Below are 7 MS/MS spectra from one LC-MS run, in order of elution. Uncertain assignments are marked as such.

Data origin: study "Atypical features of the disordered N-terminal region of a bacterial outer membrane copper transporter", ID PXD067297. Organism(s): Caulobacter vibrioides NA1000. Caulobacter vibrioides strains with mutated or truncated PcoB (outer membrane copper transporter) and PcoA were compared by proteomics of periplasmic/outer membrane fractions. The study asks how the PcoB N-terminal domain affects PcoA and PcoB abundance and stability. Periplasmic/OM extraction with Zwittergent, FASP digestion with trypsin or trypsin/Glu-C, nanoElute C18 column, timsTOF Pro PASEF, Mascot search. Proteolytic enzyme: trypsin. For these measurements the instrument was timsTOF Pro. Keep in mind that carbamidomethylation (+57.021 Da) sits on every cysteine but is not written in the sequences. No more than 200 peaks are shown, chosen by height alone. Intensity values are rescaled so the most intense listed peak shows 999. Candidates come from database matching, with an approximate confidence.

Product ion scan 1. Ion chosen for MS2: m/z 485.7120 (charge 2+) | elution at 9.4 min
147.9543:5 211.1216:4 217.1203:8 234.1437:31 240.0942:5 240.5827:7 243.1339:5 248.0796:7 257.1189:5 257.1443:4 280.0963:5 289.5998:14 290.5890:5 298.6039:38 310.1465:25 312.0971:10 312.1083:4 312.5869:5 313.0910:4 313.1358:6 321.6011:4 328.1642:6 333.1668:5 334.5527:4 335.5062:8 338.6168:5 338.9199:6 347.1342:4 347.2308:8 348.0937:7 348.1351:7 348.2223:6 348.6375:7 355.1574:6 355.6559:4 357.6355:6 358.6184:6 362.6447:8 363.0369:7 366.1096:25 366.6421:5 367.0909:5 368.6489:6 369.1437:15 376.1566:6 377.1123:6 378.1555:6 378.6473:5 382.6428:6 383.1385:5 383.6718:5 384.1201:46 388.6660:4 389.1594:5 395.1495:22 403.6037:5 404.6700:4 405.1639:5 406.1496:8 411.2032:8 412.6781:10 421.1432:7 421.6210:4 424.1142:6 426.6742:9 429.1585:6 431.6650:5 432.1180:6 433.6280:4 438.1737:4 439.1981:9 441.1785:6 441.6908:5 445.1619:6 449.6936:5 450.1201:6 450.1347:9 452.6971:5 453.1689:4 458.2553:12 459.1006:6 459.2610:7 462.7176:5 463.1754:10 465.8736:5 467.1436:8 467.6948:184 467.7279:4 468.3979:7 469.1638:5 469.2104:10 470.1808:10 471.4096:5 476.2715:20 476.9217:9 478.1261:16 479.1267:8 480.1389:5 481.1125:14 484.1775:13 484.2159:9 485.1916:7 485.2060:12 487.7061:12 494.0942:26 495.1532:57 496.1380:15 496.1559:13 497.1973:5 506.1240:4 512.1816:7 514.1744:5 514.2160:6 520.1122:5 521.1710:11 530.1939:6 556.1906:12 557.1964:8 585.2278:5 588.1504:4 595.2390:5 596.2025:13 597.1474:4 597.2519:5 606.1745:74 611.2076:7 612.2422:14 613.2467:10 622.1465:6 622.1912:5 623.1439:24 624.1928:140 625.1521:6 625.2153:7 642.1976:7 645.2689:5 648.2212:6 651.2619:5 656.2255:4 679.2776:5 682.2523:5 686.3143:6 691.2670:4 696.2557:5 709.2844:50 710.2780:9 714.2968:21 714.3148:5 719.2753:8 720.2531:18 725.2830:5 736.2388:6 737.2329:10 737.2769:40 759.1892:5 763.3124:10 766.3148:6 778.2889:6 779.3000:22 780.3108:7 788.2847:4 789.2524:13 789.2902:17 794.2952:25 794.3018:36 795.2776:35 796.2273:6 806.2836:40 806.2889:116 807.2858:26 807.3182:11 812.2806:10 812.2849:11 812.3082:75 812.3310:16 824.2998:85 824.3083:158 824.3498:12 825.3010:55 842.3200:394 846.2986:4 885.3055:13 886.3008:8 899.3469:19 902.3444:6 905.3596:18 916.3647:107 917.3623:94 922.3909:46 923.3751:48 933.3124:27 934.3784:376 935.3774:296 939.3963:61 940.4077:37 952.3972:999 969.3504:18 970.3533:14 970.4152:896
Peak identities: 234.1437 [y2], 347.2308 [y3], 476.2715 [y4], 714.2968 [y6], 328.1642 [b3], 495.1532 [b4], 624.1928 [b5], 737.2769 [b6], 824.3083 [b7], 217.1203 [y2-NH3], 458.2553 [y4-H2O], 824.3498 [y7-H2O], 412.6781 [y7-H2O++], 240.0942 [b2-NH3], 478.1261 [b4-NH3], 720.2531 [b6-NH3], 596.2025 [a5], 709.2844 [a6], 970.4152 [precursor], 459.2610 [y4-H2O M+1], 479.1267 [b4-NH3 M+1], 496.1559 [b4 M+1]
Peptide call: QQAEEISK with a calcium ion in place of two protons (+37.947 Da); the site is not settled (prob. 60%)

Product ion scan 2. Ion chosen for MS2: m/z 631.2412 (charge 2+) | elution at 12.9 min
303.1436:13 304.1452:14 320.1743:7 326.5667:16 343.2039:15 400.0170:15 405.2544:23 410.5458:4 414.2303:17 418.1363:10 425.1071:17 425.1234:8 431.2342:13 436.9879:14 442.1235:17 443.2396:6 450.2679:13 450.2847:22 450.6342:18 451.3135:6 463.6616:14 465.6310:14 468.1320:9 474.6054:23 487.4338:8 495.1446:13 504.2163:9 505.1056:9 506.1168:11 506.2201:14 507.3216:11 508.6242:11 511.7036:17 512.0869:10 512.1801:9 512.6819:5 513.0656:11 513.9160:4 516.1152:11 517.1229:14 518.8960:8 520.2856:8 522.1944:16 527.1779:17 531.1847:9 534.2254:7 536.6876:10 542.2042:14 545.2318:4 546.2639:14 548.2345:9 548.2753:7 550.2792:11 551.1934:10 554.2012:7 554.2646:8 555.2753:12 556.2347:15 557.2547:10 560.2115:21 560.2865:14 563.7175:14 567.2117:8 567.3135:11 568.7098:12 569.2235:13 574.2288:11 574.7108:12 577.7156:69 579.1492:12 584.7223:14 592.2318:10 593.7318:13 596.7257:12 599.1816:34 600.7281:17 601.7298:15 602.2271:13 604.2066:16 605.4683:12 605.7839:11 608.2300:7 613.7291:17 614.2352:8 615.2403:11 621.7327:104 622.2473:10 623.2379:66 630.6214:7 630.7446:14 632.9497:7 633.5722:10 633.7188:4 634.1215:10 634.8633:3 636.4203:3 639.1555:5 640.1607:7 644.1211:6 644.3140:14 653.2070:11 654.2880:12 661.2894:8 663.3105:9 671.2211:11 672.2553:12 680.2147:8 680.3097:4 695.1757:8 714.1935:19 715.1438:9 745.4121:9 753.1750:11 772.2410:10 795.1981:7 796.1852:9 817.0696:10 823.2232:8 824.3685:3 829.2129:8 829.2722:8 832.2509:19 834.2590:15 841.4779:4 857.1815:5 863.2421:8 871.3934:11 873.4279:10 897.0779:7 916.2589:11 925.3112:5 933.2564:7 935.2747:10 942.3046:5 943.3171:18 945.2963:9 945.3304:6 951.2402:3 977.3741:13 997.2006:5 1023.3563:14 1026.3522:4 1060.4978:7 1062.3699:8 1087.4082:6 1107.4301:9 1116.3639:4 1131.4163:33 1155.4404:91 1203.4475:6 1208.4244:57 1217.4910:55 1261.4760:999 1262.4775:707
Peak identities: 431.2342 [y4], 599.1816 [y5], 714.1935 [y6], 829.2129 [y7], 942.3046 [y8], 320.1743 [b2], 548.2753 [b4], 663.3105 [b5], 303.1436 [b2-NH3], 405.2544 [a3], 520.2856 [a4], 622.2473 [precursor-H2O++], 1261.4760 [precursor], 1262.4775 [precursor M+1]
Peptide call: YRIDDDQAGR plus an iron(III) ion in place of three protons (+52.911 Da), site not determined (prob. 35%)

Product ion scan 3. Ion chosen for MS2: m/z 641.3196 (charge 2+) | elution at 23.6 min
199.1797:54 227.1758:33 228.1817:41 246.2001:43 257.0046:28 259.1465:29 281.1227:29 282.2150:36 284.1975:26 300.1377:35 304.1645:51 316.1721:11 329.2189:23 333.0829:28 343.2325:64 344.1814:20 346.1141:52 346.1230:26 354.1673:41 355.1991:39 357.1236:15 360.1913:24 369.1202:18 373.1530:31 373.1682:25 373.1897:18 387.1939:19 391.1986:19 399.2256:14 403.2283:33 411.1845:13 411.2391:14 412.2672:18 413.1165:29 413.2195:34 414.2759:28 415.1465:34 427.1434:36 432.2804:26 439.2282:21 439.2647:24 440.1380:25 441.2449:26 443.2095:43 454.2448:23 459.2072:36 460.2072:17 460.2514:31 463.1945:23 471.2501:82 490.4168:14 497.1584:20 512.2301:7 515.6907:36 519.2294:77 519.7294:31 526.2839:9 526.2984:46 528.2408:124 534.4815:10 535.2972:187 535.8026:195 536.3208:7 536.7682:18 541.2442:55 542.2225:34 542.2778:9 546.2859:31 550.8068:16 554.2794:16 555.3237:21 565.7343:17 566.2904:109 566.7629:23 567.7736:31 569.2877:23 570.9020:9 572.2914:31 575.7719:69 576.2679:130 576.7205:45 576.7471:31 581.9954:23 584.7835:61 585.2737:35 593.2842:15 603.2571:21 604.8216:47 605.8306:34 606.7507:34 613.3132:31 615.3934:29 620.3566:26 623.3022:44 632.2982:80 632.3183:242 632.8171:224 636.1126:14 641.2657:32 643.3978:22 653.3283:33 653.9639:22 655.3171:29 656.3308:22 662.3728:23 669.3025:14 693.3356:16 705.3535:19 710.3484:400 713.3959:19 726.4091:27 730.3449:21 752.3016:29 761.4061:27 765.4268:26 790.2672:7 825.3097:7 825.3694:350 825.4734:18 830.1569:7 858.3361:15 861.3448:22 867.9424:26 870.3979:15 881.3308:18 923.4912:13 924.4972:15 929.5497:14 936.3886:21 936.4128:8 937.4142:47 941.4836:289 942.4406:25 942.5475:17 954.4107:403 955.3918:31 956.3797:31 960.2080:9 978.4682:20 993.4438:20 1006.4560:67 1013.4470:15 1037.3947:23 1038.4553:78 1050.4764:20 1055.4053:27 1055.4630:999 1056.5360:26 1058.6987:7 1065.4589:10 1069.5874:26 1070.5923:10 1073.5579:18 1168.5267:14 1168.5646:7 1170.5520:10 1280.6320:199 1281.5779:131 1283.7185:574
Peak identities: 304.1645 [y2], 403.2283 [y3], 566.2904 [y4], 653.3283 [y5], 710.3484 [y6], 825.3694 [y7], 954.4107 [y8], 1055.4630 [y9], 528.2408 [y9++], 1168.5646 [y10], 584.7835 [y10++], 227.1758 [b2], 572.2914 [b5], 978.4682 [b9], 936.3886 [y8-H2O], 1038.4553 [y9-NH3], 519.2294 [y9-H2O++], 575.7719 [y10-H2O++], 576.2679 [y10-NH3++], 554.2794 [b5-H2O], 199.1797 [a2], 632.3183 [precursor-H2O++], 344.1814 [int(LTE)], 346.1230 [int(TED)], 459.2072 [int(LTED)], 460.2072 [int(LTED) M+1], 519.7294 [y9-H2O++ M+1], 632.8171 [precursor-H2O++ M+1]
Peptide call: ILTEDGSYVER (prob. 99%)

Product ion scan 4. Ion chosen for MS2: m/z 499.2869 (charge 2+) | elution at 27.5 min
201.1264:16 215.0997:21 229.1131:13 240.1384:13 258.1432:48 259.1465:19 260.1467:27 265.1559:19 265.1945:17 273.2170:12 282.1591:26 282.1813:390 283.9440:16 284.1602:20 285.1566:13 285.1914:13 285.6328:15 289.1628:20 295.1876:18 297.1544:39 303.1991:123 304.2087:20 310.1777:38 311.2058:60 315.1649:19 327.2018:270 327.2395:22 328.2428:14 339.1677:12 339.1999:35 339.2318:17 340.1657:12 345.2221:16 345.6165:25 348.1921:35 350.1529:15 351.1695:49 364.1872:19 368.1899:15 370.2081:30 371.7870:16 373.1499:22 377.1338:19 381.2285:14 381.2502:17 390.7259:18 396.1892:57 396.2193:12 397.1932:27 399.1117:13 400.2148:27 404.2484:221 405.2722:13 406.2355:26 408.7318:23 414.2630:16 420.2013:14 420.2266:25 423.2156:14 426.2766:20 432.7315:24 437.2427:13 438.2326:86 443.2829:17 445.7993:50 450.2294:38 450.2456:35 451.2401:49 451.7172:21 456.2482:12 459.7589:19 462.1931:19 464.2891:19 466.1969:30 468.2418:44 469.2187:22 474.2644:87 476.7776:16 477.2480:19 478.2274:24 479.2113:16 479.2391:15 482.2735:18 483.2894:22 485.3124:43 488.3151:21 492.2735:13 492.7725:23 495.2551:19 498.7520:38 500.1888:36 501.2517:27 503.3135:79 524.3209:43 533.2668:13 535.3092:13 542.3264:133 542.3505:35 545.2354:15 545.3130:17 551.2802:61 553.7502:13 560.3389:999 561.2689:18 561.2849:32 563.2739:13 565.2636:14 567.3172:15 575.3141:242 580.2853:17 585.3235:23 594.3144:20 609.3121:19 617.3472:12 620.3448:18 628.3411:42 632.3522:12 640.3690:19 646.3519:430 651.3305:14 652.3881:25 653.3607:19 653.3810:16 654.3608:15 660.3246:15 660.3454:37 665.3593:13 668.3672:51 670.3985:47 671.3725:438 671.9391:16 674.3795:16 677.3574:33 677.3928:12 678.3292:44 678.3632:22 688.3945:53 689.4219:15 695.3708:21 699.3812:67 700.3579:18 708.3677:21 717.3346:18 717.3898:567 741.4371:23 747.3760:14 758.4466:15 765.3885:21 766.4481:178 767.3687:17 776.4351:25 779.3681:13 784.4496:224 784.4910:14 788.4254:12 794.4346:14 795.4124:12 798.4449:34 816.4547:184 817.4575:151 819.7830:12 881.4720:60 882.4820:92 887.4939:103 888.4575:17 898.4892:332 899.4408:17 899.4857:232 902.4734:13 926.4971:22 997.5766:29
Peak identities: 303.1991 [y3], 404.2484 [y4], 503.3135 [y5], 560.3389 [y6], 688.3945 [y7], 898.4892 [y9], 310.1777 [b3], 438.2326 [b4], 495.2551 [b5], 594.3144 [b6], 695.3708 [b7], 794.4346 [b8], 285.1914 [y3-H2O], 485.3124 [y5-H2O], 542.3264 [y6-H2O], 671.3725 [y7-NH3], 784.4496 [y8-NH3], 881.4720 [y9-NH3], 420.2266 [b4-H2O], 477.2480 [b5-H2O], 478.2274 [b5-NH3], 677.3574 [b7-H2O], 776.4351 [b8-H2O], 282.1813 [a3], 258.1432 [int(GVT)], 285.1566 [int(QGV)], 339.1677 [int(D(-h2o)IQ)], 396.1892 [int(D(-h2o)IQG)], 259.1465 [int(GVT) M+1], 397.1932 [int(D(-h2o)IQG) M+1], 678.3632 [b7-H2O M+1], 899.4857 [y9 M+1]
Peptide call: VD(-h2o)IQGVTVGK (prob. 85%)

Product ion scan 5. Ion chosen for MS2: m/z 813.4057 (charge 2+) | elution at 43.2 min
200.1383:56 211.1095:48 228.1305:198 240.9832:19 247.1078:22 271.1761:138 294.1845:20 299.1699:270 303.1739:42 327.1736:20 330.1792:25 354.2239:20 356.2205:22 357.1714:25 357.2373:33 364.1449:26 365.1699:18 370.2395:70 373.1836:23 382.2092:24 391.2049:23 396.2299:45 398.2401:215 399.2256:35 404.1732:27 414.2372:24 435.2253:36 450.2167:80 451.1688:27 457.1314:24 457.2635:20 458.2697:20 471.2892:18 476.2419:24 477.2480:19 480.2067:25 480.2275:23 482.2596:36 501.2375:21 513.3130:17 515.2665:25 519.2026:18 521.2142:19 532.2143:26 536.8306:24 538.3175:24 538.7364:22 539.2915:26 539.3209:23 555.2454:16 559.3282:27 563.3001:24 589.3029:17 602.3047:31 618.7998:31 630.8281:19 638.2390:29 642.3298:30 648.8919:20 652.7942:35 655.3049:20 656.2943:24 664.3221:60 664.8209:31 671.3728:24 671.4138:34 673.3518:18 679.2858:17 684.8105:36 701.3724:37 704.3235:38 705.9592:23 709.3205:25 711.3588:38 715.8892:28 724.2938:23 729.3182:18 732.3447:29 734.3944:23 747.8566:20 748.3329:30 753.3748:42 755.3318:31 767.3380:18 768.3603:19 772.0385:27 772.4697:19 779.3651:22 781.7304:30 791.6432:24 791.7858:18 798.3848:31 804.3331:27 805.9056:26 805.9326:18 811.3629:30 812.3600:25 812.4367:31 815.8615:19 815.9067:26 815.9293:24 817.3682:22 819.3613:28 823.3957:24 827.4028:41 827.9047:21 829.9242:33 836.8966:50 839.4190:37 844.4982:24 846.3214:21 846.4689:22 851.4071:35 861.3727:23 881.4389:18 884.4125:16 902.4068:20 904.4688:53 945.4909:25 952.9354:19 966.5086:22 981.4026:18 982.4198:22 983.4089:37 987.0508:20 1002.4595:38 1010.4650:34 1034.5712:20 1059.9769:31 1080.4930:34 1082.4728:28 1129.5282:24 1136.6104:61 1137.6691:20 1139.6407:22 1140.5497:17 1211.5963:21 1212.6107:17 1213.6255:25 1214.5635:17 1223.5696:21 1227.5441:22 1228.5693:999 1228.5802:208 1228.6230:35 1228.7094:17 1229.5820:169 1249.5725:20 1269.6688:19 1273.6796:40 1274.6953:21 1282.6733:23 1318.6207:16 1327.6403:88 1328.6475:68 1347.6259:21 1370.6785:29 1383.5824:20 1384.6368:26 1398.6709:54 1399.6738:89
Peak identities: 450.2167 [y4], 563.3001 [y5], 839.4190 [y7], 1228.5693 [y10], 1327.6403 [y11], 664.3221 [y11++], 1398.6709 [y12], 228.1305 [b2], 299.1699 [b3], 398.2401 [b4], 211.1095 [b2-NH3], 200.1383 [a2], 271.1761 [a3], 519.2026 [int(PEYE)], 664.8209 [y11++ M+1], 1328.6475 [y11 M+1], 1399.6738 [y12 M+1]
Peptide call: NLAVPEYEFLSDTK (prob. 99%)

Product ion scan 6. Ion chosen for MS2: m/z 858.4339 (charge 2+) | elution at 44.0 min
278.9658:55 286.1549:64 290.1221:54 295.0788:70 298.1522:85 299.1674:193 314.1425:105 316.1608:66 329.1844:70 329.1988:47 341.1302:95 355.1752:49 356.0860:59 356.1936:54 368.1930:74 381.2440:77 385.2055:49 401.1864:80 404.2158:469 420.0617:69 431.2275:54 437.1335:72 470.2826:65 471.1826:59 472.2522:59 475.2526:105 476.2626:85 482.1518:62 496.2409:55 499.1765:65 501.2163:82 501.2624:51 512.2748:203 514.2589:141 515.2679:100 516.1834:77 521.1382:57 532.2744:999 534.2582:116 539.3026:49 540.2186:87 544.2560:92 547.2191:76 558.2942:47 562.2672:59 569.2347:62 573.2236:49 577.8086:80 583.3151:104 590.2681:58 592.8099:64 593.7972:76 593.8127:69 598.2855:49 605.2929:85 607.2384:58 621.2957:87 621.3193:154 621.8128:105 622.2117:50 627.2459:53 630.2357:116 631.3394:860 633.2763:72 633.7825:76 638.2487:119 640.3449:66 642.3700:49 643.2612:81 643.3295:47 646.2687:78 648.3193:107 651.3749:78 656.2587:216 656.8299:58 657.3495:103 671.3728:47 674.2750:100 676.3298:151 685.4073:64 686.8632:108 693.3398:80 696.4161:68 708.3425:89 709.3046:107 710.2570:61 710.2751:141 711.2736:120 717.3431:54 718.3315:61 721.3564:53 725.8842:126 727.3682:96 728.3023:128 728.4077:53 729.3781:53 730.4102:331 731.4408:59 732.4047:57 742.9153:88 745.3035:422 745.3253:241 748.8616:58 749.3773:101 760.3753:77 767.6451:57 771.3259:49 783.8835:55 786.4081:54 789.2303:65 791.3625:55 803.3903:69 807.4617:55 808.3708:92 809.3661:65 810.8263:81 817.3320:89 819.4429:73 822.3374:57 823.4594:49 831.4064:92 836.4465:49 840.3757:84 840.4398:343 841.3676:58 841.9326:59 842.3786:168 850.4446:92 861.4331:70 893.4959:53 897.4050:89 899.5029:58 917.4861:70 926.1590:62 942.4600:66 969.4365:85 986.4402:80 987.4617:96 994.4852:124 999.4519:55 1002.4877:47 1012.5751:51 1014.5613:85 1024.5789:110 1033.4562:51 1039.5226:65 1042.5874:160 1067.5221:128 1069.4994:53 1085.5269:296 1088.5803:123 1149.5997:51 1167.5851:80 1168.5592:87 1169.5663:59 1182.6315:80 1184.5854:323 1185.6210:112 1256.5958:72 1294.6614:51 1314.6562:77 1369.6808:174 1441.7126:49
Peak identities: 404.2158 [y5], 475.2526 [y6], 532.2744 [y7], 631.3394 [y8], 730.4102 [y9], 1042.5874 [y13], 573.2236 [b6], 674.2750 [b7], 745.3035 [b8], 986.4402 [b11], 1085.5269 [b12], 1184.5854 [b13], 1369.6808 [b16], 329.1844 [y4-H2O], 514.2589 [y7-H2O], 1024.5789 [y13-H2O], 1182.6315 [y15-H2O], 499.1765 [b5-NH3], 656.2587 [b7-H2O], 840.3757 [b9-H2O], 841.3676 [b9-NH3], 897.4050 [b10-H2O], 969.4365 [b11-NH3], 1067.5221 [b12-H2O], 1167.5851 [b13-NH3], 1294.6614 [b15-H2O]
Peptide call: NDQGTGTAIGAVVGAGAGSL (prob. 90%)

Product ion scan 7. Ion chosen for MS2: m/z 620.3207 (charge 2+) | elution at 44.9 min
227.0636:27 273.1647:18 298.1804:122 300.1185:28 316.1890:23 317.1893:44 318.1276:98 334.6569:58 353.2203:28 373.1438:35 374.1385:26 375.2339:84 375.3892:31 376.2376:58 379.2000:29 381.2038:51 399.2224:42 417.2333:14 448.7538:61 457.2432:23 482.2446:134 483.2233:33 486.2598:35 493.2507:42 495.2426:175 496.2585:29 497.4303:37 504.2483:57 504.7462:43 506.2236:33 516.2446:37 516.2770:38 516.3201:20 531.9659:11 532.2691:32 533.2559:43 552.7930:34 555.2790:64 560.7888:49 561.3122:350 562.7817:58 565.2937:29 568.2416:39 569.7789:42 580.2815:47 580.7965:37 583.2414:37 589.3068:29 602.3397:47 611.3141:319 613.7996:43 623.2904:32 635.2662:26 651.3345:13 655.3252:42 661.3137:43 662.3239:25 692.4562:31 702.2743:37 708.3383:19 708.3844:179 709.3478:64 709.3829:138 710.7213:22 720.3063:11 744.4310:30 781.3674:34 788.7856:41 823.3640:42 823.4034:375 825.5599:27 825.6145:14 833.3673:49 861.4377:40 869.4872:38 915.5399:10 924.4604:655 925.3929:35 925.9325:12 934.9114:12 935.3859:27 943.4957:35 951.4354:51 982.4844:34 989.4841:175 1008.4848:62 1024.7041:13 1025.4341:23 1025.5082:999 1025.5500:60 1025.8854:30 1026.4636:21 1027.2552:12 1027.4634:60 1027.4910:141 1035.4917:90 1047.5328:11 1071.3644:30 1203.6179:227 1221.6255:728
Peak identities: 375.2339 [y3], 561.3122 [y4], 708.3844 [y5], 823.4034 [y6], 924.4604 [y7], 1025.5082 [y8], 316.1890 [b3], 417.2333 [b4], 532.2691 [b5], 1008.4848 [y8-NH3], 504.2483 [y8-H2O++], 560.7888 [y9-H2O++], 298.1804 [b3-H2O], 399.2224 [b4-H2O], 661.3137 [b6-H2O], 1047.5328 [b9-H2O], 611.3141 [precursor-H2O++], 300.1185 [int(TTD-H2O)], 318.1276 [int(TTD)], 504.7462 [y8-H2O++ M+1], 709.3829 [y5 M+1]
Peptide call: TLTTDFWSIR (prob. 99%)